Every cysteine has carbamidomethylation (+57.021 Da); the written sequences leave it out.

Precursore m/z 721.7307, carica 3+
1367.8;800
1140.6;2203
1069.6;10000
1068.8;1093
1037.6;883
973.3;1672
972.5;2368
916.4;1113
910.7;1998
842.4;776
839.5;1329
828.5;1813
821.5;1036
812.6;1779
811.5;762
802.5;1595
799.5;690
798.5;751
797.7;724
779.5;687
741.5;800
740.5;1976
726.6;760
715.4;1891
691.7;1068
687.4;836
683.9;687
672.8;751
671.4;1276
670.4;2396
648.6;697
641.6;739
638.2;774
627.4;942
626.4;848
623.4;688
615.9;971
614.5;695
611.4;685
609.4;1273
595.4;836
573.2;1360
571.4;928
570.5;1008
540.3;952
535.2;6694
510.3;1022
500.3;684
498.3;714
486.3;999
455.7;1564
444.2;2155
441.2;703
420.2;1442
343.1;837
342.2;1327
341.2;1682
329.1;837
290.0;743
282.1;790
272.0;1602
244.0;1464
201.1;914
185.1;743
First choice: LSVLDLVVALAPCADEAAISK[Label:13C(6)15N(2)] (prob. 99%)
Elemental formula: C89[13C]6H163N21[15N]2O31S | Calculated mass: 2162.1748 Da | Mass error: -2.1 ppm | Share of listed intensity explained: 45% | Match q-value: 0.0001 | From protein: RRP12-like protein (RRP12, Q5JTH9) | Protein positions: 751-771 | Neutral mass: 2162.170 Da | Order not shown by the fragments: L1-S2, V3-L6, A14-D15, E16-K21
Assigned peaks: 626.4 [y6]; 812.6 [y8]; 972.5 [y9]; 1069.6 [y10]; 535.2 [y10++]; 1140.6 [y11]; 627.4 [y12++]; 201.1 [b2]; 641.6 [b6]; 740.5 [b7]; 839.5 [b8]; 910.7 [b9]; 609.4 [y6-NH3]; 510.3 [b5-H2O]; 623.4 [b6-H2O]; 821.5 [b8-H2O]; 500.3 [a5]; 811.5 [a8]; 973.3 [y9 M+1]

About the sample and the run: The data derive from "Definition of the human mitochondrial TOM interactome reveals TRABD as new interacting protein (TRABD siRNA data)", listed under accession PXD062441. The sample material stems from Homo sapiens. SILAC-labelled HEK293 Flp-In T-REx cells, siRNA knockdown for 72 h, equal lysate amounts mixed, urea lysis, reduction/alkylation, tryptic in-solution digestion; Vanquish Neo UHPLC coupled to Orbitrap Ascend Tribrid. Protease: trypsin. Which instrument and fragmentation? Orbitrap Ascend and HCD. Fragments were measured at unit resolution, so match them within 0.5 m/z.